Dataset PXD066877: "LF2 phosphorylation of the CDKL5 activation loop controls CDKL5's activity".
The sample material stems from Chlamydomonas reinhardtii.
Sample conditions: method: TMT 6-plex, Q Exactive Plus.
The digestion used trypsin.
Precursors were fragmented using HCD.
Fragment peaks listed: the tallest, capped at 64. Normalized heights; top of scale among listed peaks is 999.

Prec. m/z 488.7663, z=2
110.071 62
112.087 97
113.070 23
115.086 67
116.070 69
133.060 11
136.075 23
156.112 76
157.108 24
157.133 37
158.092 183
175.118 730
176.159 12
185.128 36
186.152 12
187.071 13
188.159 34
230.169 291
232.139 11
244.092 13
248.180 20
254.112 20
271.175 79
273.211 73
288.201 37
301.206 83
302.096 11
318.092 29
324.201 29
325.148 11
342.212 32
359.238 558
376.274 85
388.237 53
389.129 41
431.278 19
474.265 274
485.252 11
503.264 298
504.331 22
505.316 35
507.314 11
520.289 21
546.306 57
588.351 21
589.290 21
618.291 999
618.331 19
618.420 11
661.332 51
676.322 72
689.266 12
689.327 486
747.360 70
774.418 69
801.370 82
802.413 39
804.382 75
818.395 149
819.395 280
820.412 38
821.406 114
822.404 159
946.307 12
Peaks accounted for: b4 618.291; y1 175.118; y3 359.238; b5 689.327; b3 503.264; intact tag 230.169; y4 474.265; y1-NH3 158.092; immonium R-NH3 112.087; b1 301.206; y2-NH3 271.175; a1 273.211; y6 676.322; a6 774.418; b2 388.237; a5 661.332; internal-SDDA 389.129; b6 802.413; y2 288.201; internal-AL-CO 157.133; internal-AL 185.128; y3-NH3 342.212; internal-SDD 318.092; y1-H2O 157.108; y5 589.290; internal-DA 187.071; b3-H2O 485.252; internal-DDA 302.096
Candidates, best first:
  [TMT6plex]-ASDDALR, confident, 99%
Molecular formula: C37[13C]4H70N11[15N]O15
Matched intensity: 73%
Backbone bonds with an ion: 6 of 6
Residues whose order the peaks leave open: none